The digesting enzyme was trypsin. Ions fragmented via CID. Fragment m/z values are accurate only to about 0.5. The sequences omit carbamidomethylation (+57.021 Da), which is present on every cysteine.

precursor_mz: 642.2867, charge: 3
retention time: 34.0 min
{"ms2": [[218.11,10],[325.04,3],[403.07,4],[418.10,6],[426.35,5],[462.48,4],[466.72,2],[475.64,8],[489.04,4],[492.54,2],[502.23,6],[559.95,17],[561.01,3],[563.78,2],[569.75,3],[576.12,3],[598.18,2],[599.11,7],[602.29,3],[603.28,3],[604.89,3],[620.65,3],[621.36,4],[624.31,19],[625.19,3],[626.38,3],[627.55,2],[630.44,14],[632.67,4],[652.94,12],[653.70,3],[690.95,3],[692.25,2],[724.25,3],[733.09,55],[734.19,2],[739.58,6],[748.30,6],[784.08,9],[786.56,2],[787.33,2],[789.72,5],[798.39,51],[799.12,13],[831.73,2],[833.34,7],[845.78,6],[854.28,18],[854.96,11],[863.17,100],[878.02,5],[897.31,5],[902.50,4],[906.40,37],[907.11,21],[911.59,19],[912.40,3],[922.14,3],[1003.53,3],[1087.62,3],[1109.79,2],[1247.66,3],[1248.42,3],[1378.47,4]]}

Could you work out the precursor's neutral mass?
1923.838 Da; that is (m/z − 1.00728) times 3.

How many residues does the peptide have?
16 residues.

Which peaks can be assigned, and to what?
y2: 218.11
y9++: 502.23
y10++: 559.95
b5: 621.36
y11++: 652.94
y12++: 733.09
b12++: 748.30
y13++: 798.39
y14++: 863.17
y8: 902.50
y15++: 906.40
y9: 1003.53

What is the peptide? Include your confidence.
LSEMCWDTCVGRPDAK - secure

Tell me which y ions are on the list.
y2, y8, y9, y10, y11, y12, y13, y14 and y15.

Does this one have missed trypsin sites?
It has none.